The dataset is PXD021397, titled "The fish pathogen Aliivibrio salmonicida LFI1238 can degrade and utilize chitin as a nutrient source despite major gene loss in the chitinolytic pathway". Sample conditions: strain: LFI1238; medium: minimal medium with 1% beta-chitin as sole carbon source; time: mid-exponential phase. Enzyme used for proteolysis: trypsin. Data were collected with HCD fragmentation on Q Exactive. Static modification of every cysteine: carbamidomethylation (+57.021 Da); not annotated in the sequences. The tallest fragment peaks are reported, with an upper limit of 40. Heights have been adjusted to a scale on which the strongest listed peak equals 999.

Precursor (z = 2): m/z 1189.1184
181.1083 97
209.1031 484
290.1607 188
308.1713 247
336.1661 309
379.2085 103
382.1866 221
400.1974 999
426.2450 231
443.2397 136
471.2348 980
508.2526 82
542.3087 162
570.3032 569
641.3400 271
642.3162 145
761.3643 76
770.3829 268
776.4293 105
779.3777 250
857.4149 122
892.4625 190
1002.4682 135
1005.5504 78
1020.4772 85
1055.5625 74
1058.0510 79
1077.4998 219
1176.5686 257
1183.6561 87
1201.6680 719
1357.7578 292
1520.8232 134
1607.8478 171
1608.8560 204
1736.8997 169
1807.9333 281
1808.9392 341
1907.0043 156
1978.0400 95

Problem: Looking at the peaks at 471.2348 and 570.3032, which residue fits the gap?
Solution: The gap is 99.0684, which matches valine (V), residue mass 99.0684.

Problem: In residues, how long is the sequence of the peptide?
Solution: It contains 22 residues.

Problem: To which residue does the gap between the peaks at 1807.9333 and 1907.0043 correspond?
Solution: The step is 99.0710; valine (V) has residue mass 99.0684 and matches it.

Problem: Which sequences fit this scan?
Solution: YVHAVAESYGVPVILHTDHAAK
Reliability: 99%

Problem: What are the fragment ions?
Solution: y4 at 426.2450, y6 at 642.3162, y7 at 779.3777, y8 at 892.4625, y9 at 1005.5504, y11 at 1201.6680, y13 at 1357.7578, y14 at 1520.8232, y15 at 1607.8478, y16 at 1736.8997, y17 at 1807.9333, y18 at 1907.0043, y19 at 1978.0400, y20^2 at 1058.0510, b3 at 400.1974, b4 at 471.2348, b5 at 570.3032, b6 at 641.3400, b7 at 770.3829, b8 at 857.4149, b9 at 1020.4772, b10 at 1077.4998, b11 at 1176.5686, y7-H2O at 761.3643, y11-H2O at 1183.6561, b3-H2O at 382.1866, b9-H2O at 1002.4682, a4 at 443.2397, a5 at 542.3087, internal-HA-CO at 181.1083, internal-HA at 209.1031, internal-VHA at 308.1713, internal-HAVA at 379.2085, y15 iso1 at 1608.8560, y17 iso1 at 1808.9392

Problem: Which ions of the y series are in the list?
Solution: y4, y6, y7, y8, y9, y11, y13, y14, y15, y16, y17, y18, y19 and y20.

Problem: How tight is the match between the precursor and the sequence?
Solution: theoretical_mz=1189.1186; error=-0.2 ppm.